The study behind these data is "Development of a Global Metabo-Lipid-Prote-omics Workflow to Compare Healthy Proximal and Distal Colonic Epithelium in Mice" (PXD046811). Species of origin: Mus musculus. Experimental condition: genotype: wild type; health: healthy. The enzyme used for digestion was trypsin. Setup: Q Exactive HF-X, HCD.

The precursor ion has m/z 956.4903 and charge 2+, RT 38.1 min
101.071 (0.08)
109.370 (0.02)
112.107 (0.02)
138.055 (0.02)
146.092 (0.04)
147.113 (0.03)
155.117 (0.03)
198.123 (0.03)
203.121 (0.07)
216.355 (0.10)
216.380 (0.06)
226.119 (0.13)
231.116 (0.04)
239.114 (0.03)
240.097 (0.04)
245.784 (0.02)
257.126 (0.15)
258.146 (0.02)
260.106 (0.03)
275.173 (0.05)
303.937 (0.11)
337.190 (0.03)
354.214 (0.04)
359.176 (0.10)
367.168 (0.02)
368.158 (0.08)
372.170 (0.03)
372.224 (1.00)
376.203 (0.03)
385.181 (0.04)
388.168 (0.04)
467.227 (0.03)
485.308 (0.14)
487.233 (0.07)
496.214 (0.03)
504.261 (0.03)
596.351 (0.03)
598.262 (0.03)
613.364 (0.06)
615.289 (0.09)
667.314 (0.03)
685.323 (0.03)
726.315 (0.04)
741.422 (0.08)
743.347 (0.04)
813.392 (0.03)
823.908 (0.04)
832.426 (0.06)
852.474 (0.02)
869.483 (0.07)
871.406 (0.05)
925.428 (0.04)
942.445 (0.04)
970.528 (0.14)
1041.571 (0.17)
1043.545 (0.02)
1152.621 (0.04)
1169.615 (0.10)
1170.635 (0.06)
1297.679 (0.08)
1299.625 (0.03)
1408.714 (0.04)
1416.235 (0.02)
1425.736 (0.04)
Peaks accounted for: 101.071 -> Q immonium, 147.113 -> y(1), 198.123 -> int(PQ-CO), 203.121 -> a(2), 226.119 -> int(PQ), 231.116 -> b(2), 257.126 -> int(QQ), 258.146 -> y(2)-NH3, 260.106 -> int(MQ), 275.173 -> y(2), 354.214 -> y(3)-H2O, 359.176 -> b(3), 372.224 -> y(3), 385.181 -> int(QQQ), 388.168 -> int(MQQ), 485.308 -> y(4), 487.233 -> b(4), 596.351 -> y(5)-NH3, 598.262 -> b(5)-NH3, 613.364 -> y(5), 615.289 -> b(5), 726.315 -> b(6)-NH3, 741.422 -> y(6), 743.347 -> b(6), 832.426 -> y(14)-H2O++, 869.483 -> y(7), 871.406 -> b(7), 925.428 -> b(8)-NH3, 942.445 -> b(8), 970.528 -> y(8), 1041.571 -> y(9), 1169.615 -> y(10), 1297.679 -> y(11), 1299.625 -> b(11), 1408.714 -> y(12)-NH3, 1425.736 -> y(12)
Match: VMQQQQQATQQQLPQK [confident, 99%]
Formula: C79H134N26O27S
Theoretical neutral mass: 1910.9632 Da
Backbone bonds with an ion: 14 of 15
Precursor neutral mass: 1910.966 Da